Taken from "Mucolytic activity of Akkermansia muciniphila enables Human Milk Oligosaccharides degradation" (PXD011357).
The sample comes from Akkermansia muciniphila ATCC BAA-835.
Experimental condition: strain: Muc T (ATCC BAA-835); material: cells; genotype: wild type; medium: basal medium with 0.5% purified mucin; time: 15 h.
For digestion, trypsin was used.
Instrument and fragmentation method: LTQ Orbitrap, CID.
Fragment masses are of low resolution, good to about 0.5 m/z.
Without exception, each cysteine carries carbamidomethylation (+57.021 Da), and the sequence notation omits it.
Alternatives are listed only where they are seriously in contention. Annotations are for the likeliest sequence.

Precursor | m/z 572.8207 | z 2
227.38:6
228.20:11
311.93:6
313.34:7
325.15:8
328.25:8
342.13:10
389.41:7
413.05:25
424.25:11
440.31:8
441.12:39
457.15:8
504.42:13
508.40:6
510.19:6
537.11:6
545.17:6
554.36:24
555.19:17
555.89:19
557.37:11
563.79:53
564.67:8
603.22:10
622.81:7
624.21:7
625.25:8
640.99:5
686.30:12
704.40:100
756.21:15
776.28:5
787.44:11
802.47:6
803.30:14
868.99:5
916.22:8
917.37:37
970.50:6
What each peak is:
| m/z | ion |
|---|---|
| 504.42 | y4 |
| 603.22 | y5 +V |
| 704.40 | y6 +T |
| 803.30 | y7 +V |
| 917.37 | y8 +N |
| 228.20 | b2 +IN |
| 342.13 | b3 +N |
| 441.12 | b4 +V |
| 756.21 | b7 +TVD |
| 970.50 | b9 +LT |
| 686.30 | y6-H2O |
| 325.15 | b3-NH3 |
| 424.25 | b4-NH3 |
| 624.21 | b6-NH3 |
| 413.05 | a4 |
| 563.79 | prec-H2O²⁺ |
Likeliest peptide: INNVTVDLTR
Reliability: firm
Also possible: none
PTMs: none; Error: +1.8 ppm; Matched intensity: 64%; Bond coverage: 7 of 9; Protein's organism: Akkermansia muciniphila; Measured neutral mass: 1143.627 Da